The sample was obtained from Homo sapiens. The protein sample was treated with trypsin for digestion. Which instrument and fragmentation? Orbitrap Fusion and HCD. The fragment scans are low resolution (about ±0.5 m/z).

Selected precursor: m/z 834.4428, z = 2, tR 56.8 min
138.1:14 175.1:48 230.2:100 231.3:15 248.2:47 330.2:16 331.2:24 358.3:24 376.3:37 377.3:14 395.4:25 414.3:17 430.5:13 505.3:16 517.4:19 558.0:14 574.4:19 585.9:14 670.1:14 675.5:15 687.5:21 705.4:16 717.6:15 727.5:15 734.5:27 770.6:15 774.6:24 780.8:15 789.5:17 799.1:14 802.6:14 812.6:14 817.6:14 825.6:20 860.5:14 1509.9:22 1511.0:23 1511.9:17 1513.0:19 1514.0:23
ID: (+229.16)-TSGVLSTTGTPFDR (0.90)
Monoisotopic mass: 1666.8729 Da; Error: -1.1 ppm; Bond coverage: 5 of 13; Measured neutral mass: 1666.871 Da
Fragment matches:
138.1 14 none
175.1 48 y1
230.2 100 none
231.3 15 none
248.2 47 none
330.2 16 none
331.2 24 b1
358.3 24 none
376.3 37 none
377.3 14 none
395.4 25 none
414.3 17 none
430.5 13 none
505.3 16 none
517.4 19 none
558.0 14 none
574.4 19 b4
585.9 14 none
670.1 14 none
675.5 15 none
687.5 21 b5
705.4 16 none
717.6 15 none
727.5 15 none
734.5 27 none
770.6 15 none
774.6 24 b6
780.8 15 none
789.5 17 none
799.1 14 none
802.6 14 none
812.6 14 none
817.6 14 none
825.6 20 parent-H2O^2+
860.5 14 none
1509.9 22 none
1511.0 23 none
1511.9 17 none
1513.0 19 none
1514.0 23 none